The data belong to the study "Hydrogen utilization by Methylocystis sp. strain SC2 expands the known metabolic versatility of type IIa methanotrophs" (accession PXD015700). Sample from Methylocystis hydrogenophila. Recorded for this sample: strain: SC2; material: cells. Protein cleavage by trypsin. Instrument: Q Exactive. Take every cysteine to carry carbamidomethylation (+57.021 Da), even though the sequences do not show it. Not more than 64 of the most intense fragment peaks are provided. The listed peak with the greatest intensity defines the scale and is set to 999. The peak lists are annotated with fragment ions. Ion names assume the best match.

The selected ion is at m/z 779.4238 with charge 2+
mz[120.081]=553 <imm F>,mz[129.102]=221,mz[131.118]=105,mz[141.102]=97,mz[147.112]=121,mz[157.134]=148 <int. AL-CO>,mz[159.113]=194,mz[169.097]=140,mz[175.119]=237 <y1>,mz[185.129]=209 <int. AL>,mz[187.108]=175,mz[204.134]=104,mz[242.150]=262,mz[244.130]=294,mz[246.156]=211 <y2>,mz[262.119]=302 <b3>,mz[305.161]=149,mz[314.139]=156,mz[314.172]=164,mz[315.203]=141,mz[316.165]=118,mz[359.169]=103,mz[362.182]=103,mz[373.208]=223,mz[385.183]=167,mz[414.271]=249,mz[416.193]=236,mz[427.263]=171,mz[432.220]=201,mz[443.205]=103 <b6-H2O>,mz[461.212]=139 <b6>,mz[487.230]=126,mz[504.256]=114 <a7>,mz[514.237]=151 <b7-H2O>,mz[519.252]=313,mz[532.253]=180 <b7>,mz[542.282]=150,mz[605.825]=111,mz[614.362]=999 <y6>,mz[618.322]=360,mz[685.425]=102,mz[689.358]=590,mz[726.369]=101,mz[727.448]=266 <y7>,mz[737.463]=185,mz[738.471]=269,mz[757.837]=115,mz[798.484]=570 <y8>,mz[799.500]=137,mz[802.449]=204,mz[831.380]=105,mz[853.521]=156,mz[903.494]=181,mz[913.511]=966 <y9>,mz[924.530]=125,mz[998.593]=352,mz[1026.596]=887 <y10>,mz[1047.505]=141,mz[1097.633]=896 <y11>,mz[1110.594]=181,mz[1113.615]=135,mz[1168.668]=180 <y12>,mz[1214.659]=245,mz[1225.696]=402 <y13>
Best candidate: FGGAGAALDALPSLAAR (firm)
Theoretical neutral mass: 1556.8311 Da | Precursor error: +1.3 ppm | Cleavages seen: 11 of 16 | Measured neutral mass: 1556.833 Da | Stretches of unproven order: F1-G3, P12-A15